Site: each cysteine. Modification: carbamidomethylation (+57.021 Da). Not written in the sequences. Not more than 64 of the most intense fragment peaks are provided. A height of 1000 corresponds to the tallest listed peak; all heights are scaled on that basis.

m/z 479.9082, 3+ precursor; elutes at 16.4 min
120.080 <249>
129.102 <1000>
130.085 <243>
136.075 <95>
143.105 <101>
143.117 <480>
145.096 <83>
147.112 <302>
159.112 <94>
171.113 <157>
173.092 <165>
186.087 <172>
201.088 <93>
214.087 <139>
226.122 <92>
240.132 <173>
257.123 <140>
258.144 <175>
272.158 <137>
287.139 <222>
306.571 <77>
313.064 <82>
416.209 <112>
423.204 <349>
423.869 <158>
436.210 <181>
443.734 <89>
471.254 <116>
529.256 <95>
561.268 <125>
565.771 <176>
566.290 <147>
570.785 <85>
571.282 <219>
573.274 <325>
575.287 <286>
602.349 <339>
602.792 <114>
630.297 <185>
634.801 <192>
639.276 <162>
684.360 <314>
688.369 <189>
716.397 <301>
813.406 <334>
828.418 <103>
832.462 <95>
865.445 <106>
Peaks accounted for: 436.210 y4; 573.274 y5 +H; 287.139 y5^2; 443.734 y8^2 +SII; 565.771 y10^2 +DE; 171.113 b2 +GL; 423.204 b4 +HD; 639.276 b6 +ES; 865.445 b8 +II; 143.117 a2
Best hit: GLHDESIIHSSSR
ID confidence: near certain
Mods: none | Chemical formula: C59H96N20O22 | Calculated monoisotopic mass: 1436.7008 Da | Error: +1.4 ppm | Backbone bonds with an ion: 7 of 12 | Neutral mass: 1436.703 Da | Order not shown by the fragments: G1-L2, S10-R13

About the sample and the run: Taxonomy: Caenorhabditis elegans. Sample details: material: embryos; treatment: heat stress (26 °C); extract: GFP-Trap immunoprecipitation. Enzyme used for proteolysis: trypsin. Mass spectrometer Orbitrap Exploris 480, fragmentation HCD.